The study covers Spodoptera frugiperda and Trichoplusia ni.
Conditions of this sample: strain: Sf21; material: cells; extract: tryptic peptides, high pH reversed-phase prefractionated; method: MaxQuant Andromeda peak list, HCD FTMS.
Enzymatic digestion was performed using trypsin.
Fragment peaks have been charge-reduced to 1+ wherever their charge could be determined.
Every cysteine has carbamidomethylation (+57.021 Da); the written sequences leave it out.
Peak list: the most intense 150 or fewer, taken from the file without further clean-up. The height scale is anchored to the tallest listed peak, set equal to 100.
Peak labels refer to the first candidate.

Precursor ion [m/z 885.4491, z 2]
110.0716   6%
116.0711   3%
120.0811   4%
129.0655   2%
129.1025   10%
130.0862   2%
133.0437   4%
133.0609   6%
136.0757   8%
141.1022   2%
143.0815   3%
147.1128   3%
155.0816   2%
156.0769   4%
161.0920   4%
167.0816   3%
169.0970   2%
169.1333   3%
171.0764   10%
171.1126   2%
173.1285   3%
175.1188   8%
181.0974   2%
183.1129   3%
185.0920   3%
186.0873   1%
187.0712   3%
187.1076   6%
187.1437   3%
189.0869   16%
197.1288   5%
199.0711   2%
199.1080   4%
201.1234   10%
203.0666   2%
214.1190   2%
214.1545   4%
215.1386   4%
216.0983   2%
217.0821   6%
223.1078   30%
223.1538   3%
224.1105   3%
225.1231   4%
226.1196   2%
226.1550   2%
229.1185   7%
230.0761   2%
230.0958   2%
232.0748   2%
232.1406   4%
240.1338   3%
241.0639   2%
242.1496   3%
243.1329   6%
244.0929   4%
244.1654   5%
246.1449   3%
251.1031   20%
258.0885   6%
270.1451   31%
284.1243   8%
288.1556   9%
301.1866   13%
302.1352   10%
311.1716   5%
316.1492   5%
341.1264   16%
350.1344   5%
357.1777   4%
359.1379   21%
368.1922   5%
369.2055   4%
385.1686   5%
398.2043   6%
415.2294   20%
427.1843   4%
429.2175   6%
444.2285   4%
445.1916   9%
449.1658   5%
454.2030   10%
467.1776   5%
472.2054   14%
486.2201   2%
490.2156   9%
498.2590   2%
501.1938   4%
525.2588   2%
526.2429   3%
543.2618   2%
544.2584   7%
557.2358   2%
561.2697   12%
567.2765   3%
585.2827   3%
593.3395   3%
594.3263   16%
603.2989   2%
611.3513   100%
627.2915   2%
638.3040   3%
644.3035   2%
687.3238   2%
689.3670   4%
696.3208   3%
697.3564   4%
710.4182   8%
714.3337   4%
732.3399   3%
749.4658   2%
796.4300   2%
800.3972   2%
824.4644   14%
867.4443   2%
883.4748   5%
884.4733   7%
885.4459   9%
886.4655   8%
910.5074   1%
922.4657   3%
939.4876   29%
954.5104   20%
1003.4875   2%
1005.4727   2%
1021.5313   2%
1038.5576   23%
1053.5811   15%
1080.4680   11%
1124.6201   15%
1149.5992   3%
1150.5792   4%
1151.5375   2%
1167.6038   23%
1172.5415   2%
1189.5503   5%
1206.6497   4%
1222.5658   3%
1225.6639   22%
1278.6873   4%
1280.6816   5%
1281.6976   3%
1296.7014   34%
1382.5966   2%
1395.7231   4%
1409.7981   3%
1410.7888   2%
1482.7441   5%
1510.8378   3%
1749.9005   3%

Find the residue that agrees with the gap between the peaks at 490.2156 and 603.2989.
Gap 113.0833: leucine or isoleucine (L/I), residue mass 113.0841.

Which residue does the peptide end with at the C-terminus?
Residue: lysine (K).

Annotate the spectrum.
y1+ +K 147.1128, y2+ +P 244.1654, y3+ +G 301.1866, y4+ +N 415.2294, y6+ +PV 611.3513, y7+ +V 710.4182, y8+ +N 824.4644, y9+ +D 939.4876, y10+ +V 1038.5576, y11+ +E 1167.6038, y12+ +I 1280.6816, y13+ +D 1395.7231, y14+ +S 1482.7441, b2+ +ST 189.0869, b3+ +V 288.1556, b5+ +SD 490.2156, b6+ +I 603.2989, b7+ +E 732.3399, y1-H2O+ 129.1025, y1-NH3+ 130.0862, y2-H2O+ 226.1550, y4-NH3+ 398.2043, y6-NH3+ 594.3263, y9-NH3+ 922.4657, y10-NH3+ 1021.5313, y11-H2O+ 1149.5992, y11-NH3+ 1150.5792, b2-H2O+ 171.0764, b3-H2O+ 270.1451, b4-H2O+ 357.1777, b5-H2O+ 472.2054, b6-H2O+ 585.2827, b7-H2O+ 714.3337, a2+ 161.0920, parent++ 885.4459, GP internal 155.0816, VS-H2O internal 169.0970, VP-CO internal 169.1333, TV-CO internal 173.1285, TV-H2O internal 183.1129, VS internal 187.1076, VP internal 197.1288, TV internal 201.1234, SD internal 203.0666, NV internal 214.1190, IE-CO internal 215.1386, IE-H2O internal 225.1231, DI internal 229.1185, DN internal 230.0761, IE internal 243.1329, VSD-H2O internal 284.1243, VSD internal 302.1352, NVP internal 311.1716, SDI internal 316.1492, PVNG internal 368.1922, SDIE internal 445.1916

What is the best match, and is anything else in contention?
STVSDIEVDNVPVNGPK (confidence 0.99)

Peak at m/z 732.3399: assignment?
Identity of m/z 732.3399: b7+ - the first 7 residues (STVSDIE), charge 1+.

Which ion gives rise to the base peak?
At m/z 611.3513 the ion is y6+, which denotes the last 6 residues (PVNGPK), charge 1+.